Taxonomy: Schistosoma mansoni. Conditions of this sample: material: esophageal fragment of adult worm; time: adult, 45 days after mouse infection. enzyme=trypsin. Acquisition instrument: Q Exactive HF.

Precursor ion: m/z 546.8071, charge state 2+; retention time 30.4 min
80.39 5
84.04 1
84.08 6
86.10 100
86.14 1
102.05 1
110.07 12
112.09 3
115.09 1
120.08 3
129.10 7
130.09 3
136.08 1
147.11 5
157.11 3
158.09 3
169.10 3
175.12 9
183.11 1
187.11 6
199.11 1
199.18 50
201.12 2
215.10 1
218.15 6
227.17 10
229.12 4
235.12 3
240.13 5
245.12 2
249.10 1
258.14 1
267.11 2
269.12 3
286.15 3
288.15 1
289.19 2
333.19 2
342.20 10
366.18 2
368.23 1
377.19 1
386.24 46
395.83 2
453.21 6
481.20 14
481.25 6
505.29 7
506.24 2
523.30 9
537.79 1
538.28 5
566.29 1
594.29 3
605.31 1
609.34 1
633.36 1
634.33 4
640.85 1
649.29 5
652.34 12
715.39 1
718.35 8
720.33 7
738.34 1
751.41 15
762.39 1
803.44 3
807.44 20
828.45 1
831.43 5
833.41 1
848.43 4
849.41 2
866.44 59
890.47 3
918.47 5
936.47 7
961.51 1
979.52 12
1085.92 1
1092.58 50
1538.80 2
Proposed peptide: LLDVEHPAAK
Match confidence: secure, 99%
Next best: none close
PTMs: none; Mass error: +2.0 ppm; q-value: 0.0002; Measured neutral mass: 1091.600 Da; Order not fixed by the main ion series: none
Matched peaks:
86.10 Imm-L/I
866.44 y8
199.18 a2
386.24 y4
751.41 y7
481.20 int. DVEH
652.34 y6
979.52 y9
110.07 Imm-H
227.17 b2
342.20 b3
523.30 y5
129.10 y1-H2O
218.15 y2
187.11 int. DV-CO
84.08 Imm-K-NH3
147.11 y1
240.13 int. PAA
634.33 y6-H2O
848.43 y8-H2O
229.12 int. LD
130.09 y1-NH3
169.10 int. PA
235.12 int. HP
289.19 y3
849.41 y8-NH3
201.12 y2-NH3
267.11 int. EH
366.18 int. VEH
368.23 y4-H2O
377.19 int. HPAA
215.10 int. DV
961.51 y9-H2O
249.10 int. EH-H2O
102.05 Imm-E
84.04 Imm-E-H2O
Probable co-eluting peptide: REPTSFISR (2+, m/z 546.79): y1 175.12, b2 286.15, y5 609.34, b6 718.35, y7 807.44, b7 831.43, b8 918.47, y8 936.47